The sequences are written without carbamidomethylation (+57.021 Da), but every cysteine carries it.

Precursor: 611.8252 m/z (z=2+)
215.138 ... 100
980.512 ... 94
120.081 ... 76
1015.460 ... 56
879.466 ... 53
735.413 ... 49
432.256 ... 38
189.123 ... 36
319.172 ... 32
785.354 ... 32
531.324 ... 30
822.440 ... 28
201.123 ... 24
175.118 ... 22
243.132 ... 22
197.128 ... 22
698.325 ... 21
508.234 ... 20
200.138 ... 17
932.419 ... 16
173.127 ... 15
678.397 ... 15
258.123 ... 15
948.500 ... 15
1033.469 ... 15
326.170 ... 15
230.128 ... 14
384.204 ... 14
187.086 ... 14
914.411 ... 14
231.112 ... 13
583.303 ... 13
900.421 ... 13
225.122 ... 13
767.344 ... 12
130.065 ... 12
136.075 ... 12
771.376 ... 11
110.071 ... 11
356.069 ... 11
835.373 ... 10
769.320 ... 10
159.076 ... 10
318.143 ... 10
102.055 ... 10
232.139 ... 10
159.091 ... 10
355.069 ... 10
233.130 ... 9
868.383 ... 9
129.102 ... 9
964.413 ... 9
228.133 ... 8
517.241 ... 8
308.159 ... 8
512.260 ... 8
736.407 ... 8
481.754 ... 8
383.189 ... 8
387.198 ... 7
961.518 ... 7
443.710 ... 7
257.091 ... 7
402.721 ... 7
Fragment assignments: 175.118 is y1, 232.139 is y2, 319.172 is y3, 432.256 is y4, 531.324 is y5, 678.397 is y6, 735.413 is y7, 822.440 is y8, 879.466 is y9, 980.512 is y10, 243.132 is b2, 402.721 is y8-H2O++, 481.754 is y10-H2O++, 225.122 is b2-H2O, 326.170 is b3-H2O, 383.189 is b4-H2O, 102.055 is a1, 215.138 is a2, 159.076 is TG internal, 173.127 is IS-CO internal, 201.123 is IS internal, 120.081 is immonium F
Best candidate: EITGSGFVISGR
Reliability: 0.99
Formula: C53H87N15O18; Calculated mass: 1221.6354 Da; Mass error: +0.4 ppm; Bonds covered: 10 of 11; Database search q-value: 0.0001; From protein: Protease Do-like PDZ domain-containing protein (Mp_5g11110, A0AAF6BH62); Location: 200-211; Protein's organism: Marchantia polymorpha; Measured neutral mass: 1221.636 Da; Order not shown by the fragments: E1-I2

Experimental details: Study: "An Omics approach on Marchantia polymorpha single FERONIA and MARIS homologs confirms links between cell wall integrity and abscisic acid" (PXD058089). The origin of the sample is Marchantia polymorpha. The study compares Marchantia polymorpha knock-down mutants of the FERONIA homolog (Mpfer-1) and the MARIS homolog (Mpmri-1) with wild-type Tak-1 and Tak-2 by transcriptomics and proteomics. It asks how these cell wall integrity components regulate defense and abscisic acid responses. Sample details: run type: fraction series; material: thallus with rhizoids; pooled conditions: Tak-1, Tak-2, Mpfer-1, Mpmri-1; extract: strong cation exchange fractionation; fraction: SCX fraction 7. Enzyme used for proteolysis: trypsin. Instrument: Q Exactive Plus (fragmentation by HCD).